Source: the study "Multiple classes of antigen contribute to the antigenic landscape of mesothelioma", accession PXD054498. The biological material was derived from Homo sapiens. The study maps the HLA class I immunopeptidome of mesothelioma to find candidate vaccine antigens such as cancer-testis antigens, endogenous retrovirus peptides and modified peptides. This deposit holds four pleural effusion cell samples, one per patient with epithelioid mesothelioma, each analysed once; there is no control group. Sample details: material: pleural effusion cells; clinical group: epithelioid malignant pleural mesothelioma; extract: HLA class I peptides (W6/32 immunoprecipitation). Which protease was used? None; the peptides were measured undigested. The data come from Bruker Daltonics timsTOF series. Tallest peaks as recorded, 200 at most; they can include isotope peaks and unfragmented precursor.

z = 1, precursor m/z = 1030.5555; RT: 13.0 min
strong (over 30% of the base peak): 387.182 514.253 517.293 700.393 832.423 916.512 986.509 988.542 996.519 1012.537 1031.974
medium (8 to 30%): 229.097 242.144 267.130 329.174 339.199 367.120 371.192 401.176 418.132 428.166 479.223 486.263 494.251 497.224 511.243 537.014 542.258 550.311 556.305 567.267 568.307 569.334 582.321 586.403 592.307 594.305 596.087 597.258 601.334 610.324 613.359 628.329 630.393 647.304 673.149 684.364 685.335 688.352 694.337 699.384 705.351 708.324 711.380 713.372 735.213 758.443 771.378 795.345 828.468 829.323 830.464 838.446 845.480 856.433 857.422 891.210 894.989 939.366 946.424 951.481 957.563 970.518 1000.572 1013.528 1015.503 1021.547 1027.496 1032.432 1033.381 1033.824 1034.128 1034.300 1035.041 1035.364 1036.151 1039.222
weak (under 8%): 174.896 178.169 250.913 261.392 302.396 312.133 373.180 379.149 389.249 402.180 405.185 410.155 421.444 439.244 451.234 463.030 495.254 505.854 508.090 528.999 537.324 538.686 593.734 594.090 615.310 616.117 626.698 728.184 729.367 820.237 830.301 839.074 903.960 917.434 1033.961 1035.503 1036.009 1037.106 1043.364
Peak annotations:
precursor-H2O: 1012.537
y8: 916.512
b5: 514.253
y4: 517.293
precursor-NH3: 1013.528
b7-NH3: 711.380
b4: 401.176
y6: 758.443
a5: 486.263
b6-NH3: 610.324
y7-NH3: 828.468
y5: 630.393
y7: 845.480
b8-H2O: 838.446
y5-NH3: 613.359
b8: 856.433
b5-NH3: 497.224
internal SQL: 329.174
a4: 373.180
b4 isotope: 402.180
Possible identities:
- NASQLITQR 99%
Modified residues: none | Molecular formula: C42H75N15O15 | Monoisotopic mass: 1029.5567 Da | Explained intensity: 25% | Bonds covered: 6 of 8 | Protein's organism: Homo sapiens | Observed mass: 1029.548 Da | Residues whose order the peaks leave open: I6-Q8